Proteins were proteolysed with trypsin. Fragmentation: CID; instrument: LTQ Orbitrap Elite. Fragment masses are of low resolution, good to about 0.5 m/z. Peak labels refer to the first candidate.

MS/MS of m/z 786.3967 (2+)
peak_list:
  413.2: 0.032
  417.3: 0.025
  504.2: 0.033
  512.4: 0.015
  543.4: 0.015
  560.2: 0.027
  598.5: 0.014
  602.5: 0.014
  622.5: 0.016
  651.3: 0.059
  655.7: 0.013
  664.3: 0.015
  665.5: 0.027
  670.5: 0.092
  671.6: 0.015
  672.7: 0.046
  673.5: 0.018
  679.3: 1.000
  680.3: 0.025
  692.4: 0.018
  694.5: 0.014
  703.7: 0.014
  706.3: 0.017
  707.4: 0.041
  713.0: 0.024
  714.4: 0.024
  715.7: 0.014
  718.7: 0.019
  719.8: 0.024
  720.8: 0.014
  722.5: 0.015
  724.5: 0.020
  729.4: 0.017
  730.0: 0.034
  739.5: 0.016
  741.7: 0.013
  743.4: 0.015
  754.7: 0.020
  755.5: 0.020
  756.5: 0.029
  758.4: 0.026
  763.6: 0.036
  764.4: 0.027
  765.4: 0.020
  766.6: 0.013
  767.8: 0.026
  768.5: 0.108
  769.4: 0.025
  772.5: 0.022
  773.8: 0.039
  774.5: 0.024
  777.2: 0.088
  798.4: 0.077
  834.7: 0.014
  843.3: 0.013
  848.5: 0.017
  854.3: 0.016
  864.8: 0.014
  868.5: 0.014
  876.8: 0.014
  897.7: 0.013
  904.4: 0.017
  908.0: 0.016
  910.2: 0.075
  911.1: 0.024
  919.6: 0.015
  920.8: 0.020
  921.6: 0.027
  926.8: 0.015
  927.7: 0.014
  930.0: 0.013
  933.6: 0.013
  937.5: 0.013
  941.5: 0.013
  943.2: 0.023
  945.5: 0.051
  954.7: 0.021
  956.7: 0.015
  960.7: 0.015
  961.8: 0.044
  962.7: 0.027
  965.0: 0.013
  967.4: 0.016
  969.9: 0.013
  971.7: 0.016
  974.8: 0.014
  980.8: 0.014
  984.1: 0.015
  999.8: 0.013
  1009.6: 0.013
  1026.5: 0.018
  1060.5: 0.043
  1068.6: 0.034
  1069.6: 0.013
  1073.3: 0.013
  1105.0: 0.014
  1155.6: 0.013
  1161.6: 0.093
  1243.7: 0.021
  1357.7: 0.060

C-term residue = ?
R, that is, arginine.

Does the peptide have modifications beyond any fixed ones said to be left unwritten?
None.

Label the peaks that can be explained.
417.3 = y4, 504.2 = y5 +S, 651.3 = y6 +F, 798.4 = y7 +F, 945.5 = y8 +F, 1060.5 = y9 +D, 1161.6 = y10 +T, 1357.7 = y12 +PV, 679.3 = y12++, 730.0 = y13++ +T, 774.5 = b7, 921.6 = b8 +F, 1068.6 = b9 +F, 1243.7 = y11-NH3, 670.5 = y12-H2O++, 756.5 = b7-H2O, 777.2 = precursor-H2O++, 1069.6 = b9 isotope

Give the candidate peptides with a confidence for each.
ITPVTDFFFSGANR
Reliability: 99%
Not ruled out: none found